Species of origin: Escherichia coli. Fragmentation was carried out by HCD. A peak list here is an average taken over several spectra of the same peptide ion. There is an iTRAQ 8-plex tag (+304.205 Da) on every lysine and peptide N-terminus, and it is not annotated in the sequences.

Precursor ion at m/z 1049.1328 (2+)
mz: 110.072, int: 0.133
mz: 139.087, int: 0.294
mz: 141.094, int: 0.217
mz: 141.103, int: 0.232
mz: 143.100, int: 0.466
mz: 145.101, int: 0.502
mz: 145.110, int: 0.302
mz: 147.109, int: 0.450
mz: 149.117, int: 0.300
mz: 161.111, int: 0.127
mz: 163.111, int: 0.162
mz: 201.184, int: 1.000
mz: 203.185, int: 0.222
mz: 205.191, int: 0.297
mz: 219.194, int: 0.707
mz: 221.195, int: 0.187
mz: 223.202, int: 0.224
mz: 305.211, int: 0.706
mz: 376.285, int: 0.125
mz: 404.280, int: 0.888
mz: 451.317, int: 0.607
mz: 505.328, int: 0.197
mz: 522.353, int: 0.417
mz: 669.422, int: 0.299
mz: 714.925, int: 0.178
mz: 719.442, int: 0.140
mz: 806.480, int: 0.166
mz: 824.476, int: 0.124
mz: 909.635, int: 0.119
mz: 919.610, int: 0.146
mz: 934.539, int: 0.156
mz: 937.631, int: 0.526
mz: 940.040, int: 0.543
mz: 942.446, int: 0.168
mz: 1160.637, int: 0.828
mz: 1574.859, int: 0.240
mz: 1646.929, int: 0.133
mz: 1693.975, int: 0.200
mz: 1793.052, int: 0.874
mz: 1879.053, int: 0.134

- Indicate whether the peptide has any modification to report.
  None to report.

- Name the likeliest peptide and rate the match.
  1. VTKPEAGHFAK (confidence 99%)

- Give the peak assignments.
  {"immonium H": 110.072, "cleaved tag": 305.211, "a1": 376.285, "b1": 404.280, "y1": 451.317, "b2": 505.328, "y2": 522.353, "y3": 669.422, "b8 2+": 714.925, "y4": 806.480, "a3": 909.635, "b3-H2O": 919.610, "y6": 934.539, "b3": 937.631, "y8": 1160.637, "b10": 1646.929, "y10": 1693.975}

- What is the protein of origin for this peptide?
  Large ribosomal subunit protein uL3 (rplC, P60438), residues 60 to 70.

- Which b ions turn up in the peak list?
  b1, b2, b3, b8 and b10.

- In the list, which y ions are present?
  y1, y2, y3, y4, y6, y8 and y10.